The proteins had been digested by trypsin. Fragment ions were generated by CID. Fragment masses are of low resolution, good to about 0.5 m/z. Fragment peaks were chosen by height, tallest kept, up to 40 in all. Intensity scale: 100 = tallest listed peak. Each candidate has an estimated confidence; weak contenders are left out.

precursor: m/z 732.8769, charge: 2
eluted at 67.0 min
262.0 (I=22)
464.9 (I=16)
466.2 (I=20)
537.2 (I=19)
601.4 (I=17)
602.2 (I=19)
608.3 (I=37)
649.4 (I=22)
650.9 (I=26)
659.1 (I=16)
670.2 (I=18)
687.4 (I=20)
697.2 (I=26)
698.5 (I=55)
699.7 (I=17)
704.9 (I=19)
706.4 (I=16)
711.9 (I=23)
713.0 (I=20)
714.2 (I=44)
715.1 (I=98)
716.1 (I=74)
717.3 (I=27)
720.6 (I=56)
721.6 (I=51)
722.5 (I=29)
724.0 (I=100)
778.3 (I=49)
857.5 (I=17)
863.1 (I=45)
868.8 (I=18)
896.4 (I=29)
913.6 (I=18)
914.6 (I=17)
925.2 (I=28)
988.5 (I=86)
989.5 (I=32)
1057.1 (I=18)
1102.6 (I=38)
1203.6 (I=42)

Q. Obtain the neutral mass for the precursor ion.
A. The m/z less the proton mass (1.00728), all multiplied by 2, is 1463.739 Da.

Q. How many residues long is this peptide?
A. 14 residues in total.

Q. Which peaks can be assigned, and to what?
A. 262.0 y2 or b2; 466.2 y4; 537.2 y5; 608.3 y6; 670.2 b6-NH3; 687.4 b6; 724.0 prec-H2O^2; 778.3 y8; 857.5 b8; 988.5 y10; 989.5 y10 isotope; 1102.6 y11; 1203.6 y12

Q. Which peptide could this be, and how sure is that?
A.
- NFTNPIGLAAGFDK | very strong, 99%

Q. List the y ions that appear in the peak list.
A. y4, y5, y6, y8, y10, y11 and y12.

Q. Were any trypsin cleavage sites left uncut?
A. Zero missed sites.

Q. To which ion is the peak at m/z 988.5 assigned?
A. m/z: 988.5 | Ion: y10 | Description: the last 10 residues (PIGLAAGFDK), charge 1+

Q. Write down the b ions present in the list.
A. b6 and b8.